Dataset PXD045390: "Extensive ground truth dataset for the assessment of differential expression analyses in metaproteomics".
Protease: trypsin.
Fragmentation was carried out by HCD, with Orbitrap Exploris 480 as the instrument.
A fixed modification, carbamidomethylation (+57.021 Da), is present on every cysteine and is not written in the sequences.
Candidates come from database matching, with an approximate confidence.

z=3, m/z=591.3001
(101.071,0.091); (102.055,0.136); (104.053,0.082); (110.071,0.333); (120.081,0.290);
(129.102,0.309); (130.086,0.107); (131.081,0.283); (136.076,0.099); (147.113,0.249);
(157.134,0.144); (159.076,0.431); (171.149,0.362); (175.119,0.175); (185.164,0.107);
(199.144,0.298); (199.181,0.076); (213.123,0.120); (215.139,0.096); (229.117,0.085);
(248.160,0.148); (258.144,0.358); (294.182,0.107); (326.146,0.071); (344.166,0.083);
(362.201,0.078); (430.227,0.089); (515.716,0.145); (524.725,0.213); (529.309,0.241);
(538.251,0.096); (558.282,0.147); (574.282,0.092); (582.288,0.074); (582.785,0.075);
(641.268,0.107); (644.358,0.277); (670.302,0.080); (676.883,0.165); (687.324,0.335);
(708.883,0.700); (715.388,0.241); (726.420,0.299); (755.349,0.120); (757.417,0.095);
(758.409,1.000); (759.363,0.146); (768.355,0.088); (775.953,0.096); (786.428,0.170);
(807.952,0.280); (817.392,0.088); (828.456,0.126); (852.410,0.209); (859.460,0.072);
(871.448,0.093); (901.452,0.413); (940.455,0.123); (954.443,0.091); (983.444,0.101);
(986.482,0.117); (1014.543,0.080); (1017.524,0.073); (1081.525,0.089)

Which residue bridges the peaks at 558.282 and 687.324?
The residue matching the gap of 129.042 is glutamate (E), residue mass 129.043.

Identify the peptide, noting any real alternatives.
RLCQEAIDAGFNHIK
P(correct): 99%
Lower-ranked matches: none in contention

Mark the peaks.
147.11 y1 | 715.39 y6 | 786.43 y7 | 901.45 y8 | 1014.54 y9 | 430.23 b3 | 558.28 b4 | 687.32 b5 | 344.17 b5^2 | 871.45 b7 | 986.48 b8 | 129.10 y1-H2O | 130.09 y1-NH3 | 670.30 b5-NH3 | 101.07 imm. Q | 102.06 imm. E | 110.07 imm. H | 120.08 imm. F

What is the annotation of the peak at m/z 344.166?
That's b5^2 at m/z 344.166, in other words the first 5 residues (RLCQE), charge 2+.

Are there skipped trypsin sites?
1 missed: after R1.

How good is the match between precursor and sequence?
The theoretical value, m/z 591.3018, yields a relative error of -2.9 ppm.

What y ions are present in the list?
y1, y6, y7, y8 and y9.